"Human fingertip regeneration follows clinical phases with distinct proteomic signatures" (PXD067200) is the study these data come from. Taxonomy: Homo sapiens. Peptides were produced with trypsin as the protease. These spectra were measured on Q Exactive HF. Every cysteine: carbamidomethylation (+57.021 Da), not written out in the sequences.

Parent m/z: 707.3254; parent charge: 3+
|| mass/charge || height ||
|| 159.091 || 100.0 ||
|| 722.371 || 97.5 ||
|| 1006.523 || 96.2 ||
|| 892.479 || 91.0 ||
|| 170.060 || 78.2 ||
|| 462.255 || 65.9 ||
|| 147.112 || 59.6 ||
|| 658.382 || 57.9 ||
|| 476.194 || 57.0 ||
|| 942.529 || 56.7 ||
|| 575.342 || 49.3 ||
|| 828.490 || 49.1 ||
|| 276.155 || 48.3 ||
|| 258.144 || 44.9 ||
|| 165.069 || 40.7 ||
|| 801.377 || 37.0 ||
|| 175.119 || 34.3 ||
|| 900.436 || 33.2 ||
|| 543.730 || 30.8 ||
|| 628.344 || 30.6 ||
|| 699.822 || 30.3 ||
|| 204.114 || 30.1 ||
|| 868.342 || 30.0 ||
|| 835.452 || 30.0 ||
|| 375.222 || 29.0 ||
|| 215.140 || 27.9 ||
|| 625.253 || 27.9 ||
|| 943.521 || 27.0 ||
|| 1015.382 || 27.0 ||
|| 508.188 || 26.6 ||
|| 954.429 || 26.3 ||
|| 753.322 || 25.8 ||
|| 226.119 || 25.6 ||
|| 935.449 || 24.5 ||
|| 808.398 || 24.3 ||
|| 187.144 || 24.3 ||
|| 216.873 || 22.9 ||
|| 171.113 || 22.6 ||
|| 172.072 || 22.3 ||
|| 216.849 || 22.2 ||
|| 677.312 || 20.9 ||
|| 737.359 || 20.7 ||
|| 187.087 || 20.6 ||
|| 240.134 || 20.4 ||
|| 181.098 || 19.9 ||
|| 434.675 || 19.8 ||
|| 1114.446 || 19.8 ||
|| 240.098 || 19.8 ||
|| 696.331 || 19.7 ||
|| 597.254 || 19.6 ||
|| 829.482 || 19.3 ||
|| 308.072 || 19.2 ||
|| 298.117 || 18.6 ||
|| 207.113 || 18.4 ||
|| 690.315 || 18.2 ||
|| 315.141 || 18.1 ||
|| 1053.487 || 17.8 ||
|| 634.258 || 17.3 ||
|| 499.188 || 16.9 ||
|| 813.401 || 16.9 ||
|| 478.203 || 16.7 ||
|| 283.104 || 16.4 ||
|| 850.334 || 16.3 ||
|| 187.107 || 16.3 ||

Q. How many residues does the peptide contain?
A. A total of 18 residues.

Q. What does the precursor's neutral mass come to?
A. 2118.954 Da, i.e. (m/z − 1.00728) × 3.

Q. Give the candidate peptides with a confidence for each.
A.
- DDKHEQDM[+15.9949]VNGIM[+15.9949]LSVEK (high, 99%)

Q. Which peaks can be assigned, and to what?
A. y(1) at 147.112 | y(2) at 276.155 | y(3) at 375.222 | y(4) at 462.255 | y(5) at 575.342 | y(6) at 722.371 | y(7) at 835.452 | y(8) at 892.479 | y(9) at 1006.523 | b(5) at 625.253 | b(6) at 753.322 | b(7) at 868.342 | b(7)^2+ at 434.675 | b(8) at 1015.382 | b(8)^2+ at 508.188 | b(9) at 1114.446 | y(2)-H2O at 258.144 | y(9)-CH4SO at 942.529 | b(4)-H2O at 478.203 | b(4)-NH3^2+ at 240.098 | b(7)-H2O at 850.334 | b(8)-H2O^2+ at 499.188 | b(11)-H2O^2+ at 634.258 | internal-GI at 171.113 | internal-NG at 172.072 | internal-SV at 187.107

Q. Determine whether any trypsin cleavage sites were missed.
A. Missed after K3; count 1.

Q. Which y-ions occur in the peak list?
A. y1, y2, y3, y4, y5, y6, y7, y8 and y9.